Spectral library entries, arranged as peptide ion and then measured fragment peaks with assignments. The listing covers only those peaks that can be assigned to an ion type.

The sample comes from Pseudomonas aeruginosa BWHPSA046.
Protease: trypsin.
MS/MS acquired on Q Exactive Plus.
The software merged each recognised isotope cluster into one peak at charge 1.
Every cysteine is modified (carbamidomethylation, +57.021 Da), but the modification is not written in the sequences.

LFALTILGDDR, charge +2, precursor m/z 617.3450
moz:86.097, h:999, annotation:immonium L/I
moz:120.081, h:368, annotation:immonium F
moz:175.119, h:173, annotation:y1+
moz:233.163, h:326, annotation:a2+
moz:261.160, h:308, annotation:b2+
moz:290.146, h:144, annotation:y2+
moz:332.197, h:225, annotation:b3+
moz:462.191, h:142, annotation:y4+
moz:575.277, h:190, annotation:y5+
moz:688.360, h:100, annotation:y6+
moz:789.405, h:373, annotation:y7+
moz:902.479, h:248, annotation:y8+
moz:973.530, h:442, annotation:y9+
moz:1120.600, h:73, annotation:y10+
Confidence in the match: 0.99